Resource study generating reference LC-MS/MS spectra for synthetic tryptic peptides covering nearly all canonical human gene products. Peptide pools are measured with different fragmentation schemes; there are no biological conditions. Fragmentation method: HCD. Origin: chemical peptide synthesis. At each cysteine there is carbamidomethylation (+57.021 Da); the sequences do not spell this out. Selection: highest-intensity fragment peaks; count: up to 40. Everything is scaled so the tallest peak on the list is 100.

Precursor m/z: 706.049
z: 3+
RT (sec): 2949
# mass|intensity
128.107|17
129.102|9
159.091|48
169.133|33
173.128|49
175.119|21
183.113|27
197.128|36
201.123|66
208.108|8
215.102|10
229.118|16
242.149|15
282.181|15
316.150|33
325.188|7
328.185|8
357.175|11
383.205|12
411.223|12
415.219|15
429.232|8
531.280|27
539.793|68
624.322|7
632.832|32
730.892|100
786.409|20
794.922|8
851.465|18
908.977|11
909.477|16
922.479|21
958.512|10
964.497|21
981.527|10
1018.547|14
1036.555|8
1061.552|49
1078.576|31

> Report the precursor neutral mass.
With 1.00728 as the proton mass, (m/z − 1.00728) × 3 = 2115.125 Da.

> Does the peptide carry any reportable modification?
No modification to report.

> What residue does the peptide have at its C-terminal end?
Arginine, R.

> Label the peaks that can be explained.
730.892,y12 2+
539.793,y9 2+
201.123,b2
173.128,a2
1061.552,y9-NH3
159.091,imm W
197.128,int(PV)
169.133,int(PV-CO)
316.150,int(TVD)
632.832,y10 2+
1078.576,y9
183.113,b2-H2O
531.280,y9-NH3 2+
175.119,y1
964.497,y8-NH3
786.409,y13-NH3 2+
851.465,y14 2+
909.477,y15 2+ M+1
229.118,int(DL)
242.149,int(LQ)
415.219,b4
282.181,b3-H2O
383.205,int(PVW)
357.175,int(DLQ)
908.977,y15 2+
981.527,y8
215.102,int(VD)
958.512,y16 2+
328.185,int(VDL)
794.922,y13 2+
429.232,int(TVDL)
624.322,y10-NH3 2+
325.188,int(QPV)

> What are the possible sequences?
VTVDLQPVWPPVSRYGFR, secure

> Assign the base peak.
m/z 730.892 corresponds to y12 2+, i.e. the last 12 residues (PVWPPVSRYGFR), charge 2+.